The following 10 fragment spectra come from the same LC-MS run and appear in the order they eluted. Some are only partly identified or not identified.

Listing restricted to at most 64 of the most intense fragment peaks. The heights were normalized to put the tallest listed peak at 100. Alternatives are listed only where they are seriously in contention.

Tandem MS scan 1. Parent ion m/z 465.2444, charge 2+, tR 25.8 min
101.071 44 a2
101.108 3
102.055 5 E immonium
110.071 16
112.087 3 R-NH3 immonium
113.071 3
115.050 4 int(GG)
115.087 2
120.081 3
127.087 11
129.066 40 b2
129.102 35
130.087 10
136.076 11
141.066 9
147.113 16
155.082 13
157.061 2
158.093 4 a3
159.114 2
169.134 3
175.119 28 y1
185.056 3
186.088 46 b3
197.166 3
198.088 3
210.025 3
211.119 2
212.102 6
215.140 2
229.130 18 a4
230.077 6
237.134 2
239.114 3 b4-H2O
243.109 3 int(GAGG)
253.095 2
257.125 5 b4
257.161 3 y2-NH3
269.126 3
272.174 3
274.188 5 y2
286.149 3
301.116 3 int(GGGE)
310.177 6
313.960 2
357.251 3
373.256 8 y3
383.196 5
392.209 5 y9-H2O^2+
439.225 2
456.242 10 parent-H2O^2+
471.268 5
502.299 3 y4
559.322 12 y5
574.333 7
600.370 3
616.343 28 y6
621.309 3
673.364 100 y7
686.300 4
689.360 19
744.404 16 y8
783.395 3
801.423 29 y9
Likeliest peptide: GAGAGGGEVVR, probability 99%
Modifications: none
Stretches of unproven order: G1-A2

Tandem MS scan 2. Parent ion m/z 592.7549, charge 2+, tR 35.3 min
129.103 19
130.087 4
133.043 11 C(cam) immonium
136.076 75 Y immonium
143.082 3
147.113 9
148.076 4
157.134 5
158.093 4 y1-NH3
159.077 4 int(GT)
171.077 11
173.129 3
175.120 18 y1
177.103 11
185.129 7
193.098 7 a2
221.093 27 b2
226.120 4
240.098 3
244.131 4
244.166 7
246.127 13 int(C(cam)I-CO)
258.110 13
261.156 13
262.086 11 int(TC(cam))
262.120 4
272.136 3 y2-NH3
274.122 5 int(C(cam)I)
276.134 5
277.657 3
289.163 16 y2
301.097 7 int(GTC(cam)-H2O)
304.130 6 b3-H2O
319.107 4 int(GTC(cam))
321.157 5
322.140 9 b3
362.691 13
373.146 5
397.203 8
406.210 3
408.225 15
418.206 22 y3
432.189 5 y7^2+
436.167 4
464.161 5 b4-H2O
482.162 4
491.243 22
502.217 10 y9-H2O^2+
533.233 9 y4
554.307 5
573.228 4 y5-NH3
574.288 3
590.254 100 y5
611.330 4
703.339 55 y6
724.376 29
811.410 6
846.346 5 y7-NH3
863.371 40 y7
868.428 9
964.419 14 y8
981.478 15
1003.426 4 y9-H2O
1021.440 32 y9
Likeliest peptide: YGTC(cam)IGDENR, probability 99%
Modifications: carbamidomethylation on C4
Stretches of unproven order: none

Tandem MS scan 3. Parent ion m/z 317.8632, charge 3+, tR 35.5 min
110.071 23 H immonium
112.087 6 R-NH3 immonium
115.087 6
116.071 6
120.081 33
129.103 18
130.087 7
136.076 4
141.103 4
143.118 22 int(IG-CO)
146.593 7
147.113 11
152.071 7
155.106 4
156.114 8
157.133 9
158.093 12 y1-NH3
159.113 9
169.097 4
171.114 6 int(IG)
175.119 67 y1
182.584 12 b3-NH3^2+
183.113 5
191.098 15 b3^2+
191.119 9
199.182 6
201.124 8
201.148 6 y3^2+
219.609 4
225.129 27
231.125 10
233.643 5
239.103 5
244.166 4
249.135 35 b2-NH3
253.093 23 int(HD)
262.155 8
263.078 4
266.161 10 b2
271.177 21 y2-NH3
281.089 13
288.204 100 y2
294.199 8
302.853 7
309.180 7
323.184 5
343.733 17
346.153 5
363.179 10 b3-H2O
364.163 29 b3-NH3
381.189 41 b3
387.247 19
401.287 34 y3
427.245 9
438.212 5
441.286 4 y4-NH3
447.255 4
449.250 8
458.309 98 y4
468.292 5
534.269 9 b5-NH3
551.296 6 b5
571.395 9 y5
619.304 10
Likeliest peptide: KHDIGLIR, probability 99%
Modifications: none
Stretches of unproven order: K1-H2

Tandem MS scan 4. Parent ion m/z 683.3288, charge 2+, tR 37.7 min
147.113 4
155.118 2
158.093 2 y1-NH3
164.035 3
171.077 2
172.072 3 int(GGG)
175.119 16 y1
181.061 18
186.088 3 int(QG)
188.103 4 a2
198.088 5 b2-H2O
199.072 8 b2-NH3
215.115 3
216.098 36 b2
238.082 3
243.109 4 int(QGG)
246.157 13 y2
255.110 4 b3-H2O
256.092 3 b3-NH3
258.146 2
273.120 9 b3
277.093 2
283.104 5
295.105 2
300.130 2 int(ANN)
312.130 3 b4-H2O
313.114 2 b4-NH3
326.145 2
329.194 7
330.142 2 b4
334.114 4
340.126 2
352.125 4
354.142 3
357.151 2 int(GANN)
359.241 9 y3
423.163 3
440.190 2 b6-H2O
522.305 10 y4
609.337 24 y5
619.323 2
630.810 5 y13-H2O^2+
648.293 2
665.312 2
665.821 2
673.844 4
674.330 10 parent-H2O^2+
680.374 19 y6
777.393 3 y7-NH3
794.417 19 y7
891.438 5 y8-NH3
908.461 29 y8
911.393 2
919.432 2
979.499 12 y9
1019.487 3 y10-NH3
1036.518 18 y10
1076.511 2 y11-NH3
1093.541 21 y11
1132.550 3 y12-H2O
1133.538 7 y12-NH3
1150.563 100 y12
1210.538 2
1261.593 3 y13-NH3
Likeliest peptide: SQGGGANNASYLAR, probability 99%
Modifications: none
Stretches of unproven order: S1-Q2

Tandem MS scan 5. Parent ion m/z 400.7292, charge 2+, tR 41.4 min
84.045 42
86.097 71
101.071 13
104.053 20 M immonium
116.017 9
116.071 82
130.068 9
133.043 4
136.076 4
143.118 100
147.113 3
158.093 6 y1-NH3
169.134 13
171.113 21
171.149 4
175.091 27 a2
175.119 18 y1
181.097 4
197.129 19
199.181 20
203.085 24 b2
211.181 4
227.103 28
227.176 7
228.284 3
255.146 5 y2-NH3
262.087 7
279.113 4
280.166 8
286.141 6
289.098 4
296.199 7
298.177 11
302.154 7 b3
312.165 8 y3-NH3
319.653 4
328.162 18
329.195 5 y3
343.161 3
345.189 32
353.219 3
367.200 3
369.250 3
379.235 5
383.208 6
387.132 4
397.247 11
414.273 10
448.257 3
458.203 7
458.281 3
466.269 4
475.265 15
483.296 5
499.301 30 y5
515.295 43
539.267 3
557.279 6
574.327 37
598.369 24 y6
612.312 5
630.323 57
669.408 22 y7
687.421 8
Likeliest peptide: MAVVAGPR, probability 90%
Modifications: none
Stretches of unproven order: V4-A5, G6-P7

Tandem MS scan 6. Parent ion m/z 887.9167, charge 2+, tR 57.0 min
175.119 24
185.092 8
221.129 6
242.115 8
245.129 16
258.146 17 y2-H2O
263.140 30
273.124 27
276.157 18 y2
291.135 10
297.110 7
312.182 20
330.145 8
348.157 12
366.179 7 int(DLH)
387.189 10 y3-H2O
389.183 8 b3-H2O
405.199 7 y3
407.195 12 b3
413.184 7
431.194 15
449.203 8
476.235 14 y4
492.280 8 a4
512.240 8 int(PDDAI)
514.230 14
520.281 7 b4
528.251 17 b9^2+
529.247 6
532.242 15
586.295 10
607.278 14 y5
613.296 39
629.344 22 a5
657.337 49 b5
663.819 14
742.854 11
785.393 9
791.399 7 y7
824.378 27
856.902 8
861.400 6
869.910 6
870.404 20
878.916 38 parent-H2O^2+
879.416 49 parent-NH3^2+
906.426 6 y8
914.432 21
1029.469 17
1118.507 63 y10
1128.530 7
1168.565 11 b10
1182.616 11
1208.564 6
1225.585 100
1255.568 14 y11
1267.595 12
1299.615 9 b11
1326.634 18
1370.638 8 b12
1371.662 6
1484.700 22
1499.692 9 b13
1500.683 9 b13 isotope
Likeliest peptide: KYDLHPDDAIMAEEK, probability 99%
Modifications: none
Stretches of unproven order: K1-D3, P6-D7, E14-K15

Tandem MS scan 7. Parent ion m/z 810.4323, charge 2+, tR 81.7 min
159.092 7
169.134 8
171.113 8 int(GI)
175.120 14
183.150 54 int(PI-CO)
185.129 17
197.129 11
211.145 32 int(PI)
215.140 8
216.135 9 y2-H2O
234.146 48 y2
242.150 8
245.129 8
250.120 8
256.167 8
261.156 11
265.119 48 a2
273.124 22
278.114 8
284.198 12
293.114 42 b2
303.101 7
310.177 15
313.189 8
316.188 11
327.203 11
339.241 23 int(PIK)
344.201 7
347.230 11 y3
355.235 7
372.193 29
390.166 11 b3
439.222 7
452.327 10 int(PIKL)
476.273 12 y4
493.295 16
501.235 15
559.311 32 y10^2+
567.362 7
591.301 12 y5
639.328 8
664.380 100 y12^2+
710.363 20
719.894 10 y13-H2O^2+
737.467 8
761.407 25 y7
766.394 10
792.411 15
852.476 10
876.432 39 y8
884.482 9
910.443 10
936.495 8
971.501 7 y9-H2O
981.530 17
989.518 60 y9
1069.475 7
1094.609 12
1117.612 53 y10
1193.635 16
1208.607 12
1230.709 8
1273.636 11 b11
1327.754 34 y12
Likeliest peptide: YEPIKLDGIDEISK, probability 99%
Modifications: none
Stretches of unproven order: Y1-E2, G8-I9, S13-K14

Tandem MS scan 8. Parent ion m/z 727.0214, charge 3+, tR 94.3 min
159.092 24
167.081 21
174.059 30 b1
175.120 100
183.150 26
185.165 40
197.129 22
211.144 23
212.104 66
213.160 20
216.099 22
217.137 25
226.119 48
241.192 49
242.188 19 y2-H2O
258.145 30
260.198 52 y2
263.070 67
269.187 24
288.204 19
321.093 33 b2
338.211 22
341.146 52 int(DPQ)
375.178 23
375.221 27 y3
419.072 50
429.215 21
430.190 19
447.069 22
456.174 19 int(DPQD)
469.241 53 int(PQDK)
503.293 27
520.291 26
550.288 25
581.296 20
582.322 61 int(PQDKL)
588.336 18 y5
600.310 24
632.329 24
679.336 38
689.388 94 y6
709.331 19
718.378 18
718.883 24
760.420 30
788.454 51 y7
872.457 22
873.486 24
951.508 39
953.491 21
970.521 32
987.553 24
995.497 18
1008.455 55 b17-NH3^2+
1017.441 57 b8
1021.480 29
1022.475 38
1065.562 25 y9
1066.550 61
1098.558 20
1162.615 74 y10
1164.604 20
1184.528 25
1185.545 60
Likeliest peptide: (ac)-MM(ox)DPQDKLPNYVTNVDLK, probability 65%; (ac)-M(ox)MDPQDKLPNYVTNVDLK, probability 35%
The peaks do not settle the modification site.

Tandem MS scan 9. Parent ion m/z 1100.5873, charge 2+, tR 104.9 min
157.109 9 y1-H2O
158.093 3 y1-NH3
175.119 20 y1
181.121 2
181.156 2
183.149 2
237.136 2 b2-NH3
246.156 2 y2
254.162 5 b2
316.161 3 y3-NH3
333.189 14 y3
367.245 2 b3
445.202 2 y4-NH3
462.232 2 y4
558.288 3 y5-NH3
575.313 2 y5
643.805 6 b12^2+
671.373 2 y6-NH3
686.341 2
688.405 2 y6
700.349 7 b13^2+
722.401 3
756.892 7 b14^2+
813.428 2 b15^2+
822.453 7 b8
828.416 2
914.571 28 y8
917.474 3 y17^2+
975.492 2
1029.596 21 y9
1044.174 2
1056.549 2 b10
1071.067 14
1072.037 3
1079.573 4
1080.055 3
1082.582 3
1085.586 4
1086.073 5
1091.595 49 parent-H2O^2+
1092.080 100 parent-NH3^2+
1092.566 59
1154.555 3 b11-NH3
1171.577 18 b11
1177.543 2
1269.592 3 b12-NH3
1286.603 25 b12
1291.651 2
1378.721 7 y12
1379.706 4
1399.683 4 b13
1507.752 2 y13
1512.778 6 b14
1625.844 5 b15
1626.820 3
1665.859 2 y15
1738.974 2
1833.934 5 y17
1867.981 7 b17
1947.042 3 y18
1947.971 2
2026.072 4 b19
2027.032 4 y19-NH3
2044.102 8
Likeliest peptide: RPLPASAESFDDLLIIESAR, probability 99%
Modifications: none
Stretches of unproven order: R1-P2, P4-A5, S6-A7, S9-F10

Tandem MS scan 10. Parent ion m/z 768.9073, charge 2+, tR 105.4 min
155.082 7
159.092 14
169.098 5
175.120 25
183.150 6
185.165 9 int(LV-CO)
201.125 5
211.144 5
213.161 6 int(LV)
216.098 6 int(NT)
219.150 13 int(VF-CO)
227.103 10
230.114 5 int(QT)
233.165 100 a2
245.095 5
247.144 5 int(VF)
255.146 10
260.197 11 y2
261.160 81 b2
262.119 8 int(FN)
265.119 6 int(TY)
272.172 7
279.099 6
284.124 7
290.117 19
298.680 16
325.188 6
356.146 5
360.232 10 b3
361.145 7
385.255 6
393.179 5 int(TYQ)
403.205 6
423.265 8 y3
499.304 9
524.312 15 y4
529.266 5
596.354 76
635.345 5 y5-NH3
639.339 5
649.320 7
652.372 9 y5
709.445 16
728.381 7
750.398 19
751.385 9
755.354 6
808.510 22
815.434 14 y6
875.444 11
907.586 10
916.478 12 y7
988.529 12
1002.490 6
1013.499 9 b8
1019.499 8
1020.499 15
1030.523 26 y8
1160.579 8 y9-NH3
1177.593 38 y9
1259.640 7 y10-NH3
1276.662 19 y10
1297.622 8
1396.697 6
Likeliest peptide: FLVFNTYQTYLK, probability 99%
Modifications: none
Stretches of unproven order: F1-L2, L11-K12
Probable co-eluting peptide: GPEELSAAIKDADVVVIPAGVPR, charge 3, m/z 768.43; its peaks: b2 155.082, y1 175.120, y2 272.172, b3 284.124, y5 499.304, y6 596.354, y8 808.510, b14 1396.697

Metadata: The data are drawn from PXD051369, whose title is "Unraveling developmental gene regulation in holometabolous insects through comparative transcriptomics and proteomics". Source organism: Bombyx mori. Cryo-milled whole animals lysed in LDS/DTT, short NuPAGE gel run, in-gel trypsin digestion, C18 StageTips; 50 cm C18 nanoLC, Orbitrap Exploris 480, positive mode, top-20 DDA; MaxQuant LFQ. Conditions of this sample: material: whole animal; time: pupa, day 3 post-pupation; stage: pupa. Enzyme: trypsin. The spectra come from Orbitrap Exploris 480, and fragmentation was by HCD.